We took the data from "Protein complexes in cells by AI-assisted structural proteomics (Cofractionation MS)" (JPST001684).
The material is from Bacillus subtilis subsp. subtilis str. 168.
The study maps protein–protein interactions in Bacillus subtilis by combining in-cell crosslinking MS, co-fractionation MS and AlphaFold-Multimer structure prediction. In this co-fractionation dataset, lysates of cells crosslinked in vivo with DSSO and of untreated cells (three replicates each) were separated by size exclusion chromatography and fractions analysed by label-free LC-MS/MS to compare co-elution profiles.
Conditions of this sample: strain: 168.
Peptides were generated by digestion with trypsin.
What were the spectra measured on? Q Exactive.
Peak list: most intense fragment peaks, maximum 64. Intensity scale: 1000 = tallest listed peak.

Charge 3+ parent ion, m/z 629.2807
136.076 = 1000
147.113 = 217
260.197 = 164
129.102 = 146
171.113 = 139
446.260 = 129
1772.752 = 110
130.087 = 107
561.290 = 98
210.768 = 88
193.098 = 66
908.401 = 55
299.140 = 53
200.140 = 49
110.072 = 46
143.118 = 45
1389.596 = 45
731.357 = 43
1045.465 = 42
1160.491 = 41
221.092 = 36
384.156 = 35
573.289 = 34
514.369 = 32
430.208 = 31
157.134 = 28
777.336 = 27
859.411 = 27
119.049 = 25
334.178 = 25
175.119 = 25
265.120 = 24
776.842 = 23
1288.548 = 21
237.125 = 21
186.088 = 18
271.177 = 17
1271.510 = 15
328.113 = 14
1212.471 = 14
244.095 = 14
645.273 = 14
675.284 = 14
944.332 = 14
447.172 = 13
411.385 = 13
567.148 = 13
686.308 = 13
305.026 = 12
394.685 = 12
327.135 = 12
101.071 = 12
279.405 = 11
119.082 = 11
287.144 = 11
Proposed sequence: IGYYTQDHSEMN[Deamidated]GELK 99%
Bond coverage: 12 of 15
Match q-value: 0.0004
Protein match: Uncharacterized ABC transporter ATP-binding protein YfmR (yfmR, O06476)
Protein positions: 383-398
Annotated peaks:
ion	m/z
y1	147.113
y2	260.197
y4	446.260
y5	561.290
y8	908.401
y9	1045.465
y10	1160.491
y11	1288.548
y12	1389.596
y13++	776.842
y15	1772.752
b2	171.113
b3	334.178
y1-H2O	129.102
y1-NH3	130.087
y11-NH3	1271.510
a2	143.118
internal-GY-CO	193.098
internal-GY	221.092
internal-YT-CO	237.125
internal-QD	244.095
internal-YT	265.120
internal-YY-CO	299.140
internal-YY	327.135
internal-GYY	384.156
immonium Q	101.071
immonium H	110.072
immonium Y	136.076